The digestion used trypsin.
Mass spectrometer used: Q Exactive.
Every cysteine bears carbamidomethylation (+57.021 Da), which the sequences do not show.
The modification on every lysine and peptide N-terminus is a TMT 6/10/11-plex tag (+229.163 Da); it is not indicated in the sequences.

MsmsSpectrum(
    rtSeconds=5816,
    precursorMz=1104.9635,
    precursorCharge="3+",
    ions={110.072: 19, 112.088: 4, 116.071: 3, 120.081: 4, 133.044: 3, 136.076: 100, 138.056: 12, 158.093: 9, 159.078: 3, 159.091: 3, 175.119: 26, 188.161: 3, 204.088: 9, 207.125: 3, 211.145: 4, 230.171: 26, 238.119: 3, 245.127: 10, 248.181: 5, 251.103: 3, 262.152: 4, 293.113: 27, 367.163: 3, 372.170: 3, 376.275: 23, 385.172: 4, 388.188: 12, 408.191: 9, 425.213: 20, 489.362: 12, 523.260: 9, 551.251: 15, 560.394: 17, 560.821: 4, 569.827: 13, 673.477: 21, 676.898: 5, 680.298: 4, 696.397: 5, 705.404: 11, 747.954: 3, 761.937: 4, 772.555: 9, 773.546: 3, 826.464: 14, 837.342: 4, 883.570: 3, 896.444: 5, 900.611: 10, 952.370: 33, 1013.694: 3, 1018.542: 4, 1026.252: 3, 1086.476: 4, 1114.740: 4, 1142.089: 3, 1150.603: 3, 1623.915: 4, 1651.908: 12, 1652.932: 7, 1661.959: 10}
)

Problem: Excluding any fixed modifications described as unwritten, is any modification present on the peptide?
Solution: Nope.

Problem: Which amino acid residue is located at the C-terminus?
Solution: K, lysine.

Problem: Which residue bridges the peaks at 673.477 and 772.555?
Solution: The gap comes to 99.078. The residue that fits is valine (V), residue mass 99.068.

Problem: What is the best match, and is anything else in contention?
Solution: PRPGVTEATITGLEPGTEYTIQVIALK
Match confidence: confident
Also possible: none in contention

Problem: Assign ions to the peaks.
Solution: 112.088 immonium R-NH3, 136.076 immonium Y, 159.078 int. TG, 230.171 tag ion, 293.113 int. EY, 376.275 y1, 385.172 int. EPGT, 489.362 y2, 560.394 y3, 560.821 b9-H2O++, 569.827 b9++, 673.477 y4, 676.898 b11++, 696.397 b12-H2O++, 705.404 b12++, 761.937 b13++, 772.555 y5, 826.464 b14++, 883.570 y6-NH3, 900.611 y6, 1013.694 y7, 1018.542 b18++, 1114.740 y8, 1142.089 b20-NH3++, 1150.603 b20++, 1651.908 b14, 1661.959 y13

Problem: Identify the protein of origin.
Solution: Fibronectin (FN1, A0ABI7ZUC0), residues 2042 to 2068.